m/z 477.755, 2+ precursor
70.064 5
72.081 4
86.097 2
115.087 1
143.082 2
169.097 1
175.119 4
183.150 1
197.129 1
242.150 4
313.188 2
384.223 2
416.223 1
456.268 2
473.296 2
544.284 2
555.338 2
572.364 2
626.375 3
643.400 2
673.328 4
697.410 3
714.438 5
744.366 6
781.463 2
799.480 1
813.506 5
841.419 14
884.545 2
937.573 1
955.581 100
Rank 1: LPAEQGSPR (99%)
Matched intensity: 20%
Bond coverage: 6 of 8
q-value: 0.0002
Protein match: Spectrin beta chain, non-erythrocytic 1 (SPTBN1, Q01082)
Protein's organism: Homo sapiens
Measured neutral mass: 953.495 Da
Order not fixed by the main ion series: G6-P8
Fragment annotation: 70.064 -> imm(P) | 86.097 -> imm(L/I) | 175.119 -> y1 | 183.150 -> a2 | 416.223 -> y4 | 544.284 -> y5 | 673.328 -> y6 | 744.366 -> y7 | 841.419 -> y8
Likely also present: AAVAAVAARR [z=2] - 143.082 -> b2 | 242.150 -> b3 | 313.188 -> b4 | 384.223 -> b5 | 473.296 -> y4 | 572.364 -> y5 | 643.400 -> y6 | 714.438 -> y7 | 813.506 -> y8 | 884.545 -> y9

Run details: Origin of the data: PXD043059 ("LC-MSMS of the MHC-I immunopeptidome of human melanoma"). Material from Homo sapiens was analysed. Recorded for this sample: extract: MHC class I immunoprecipitated peptides. Protease digestion: not performed. Note that the instrument was orbitrap.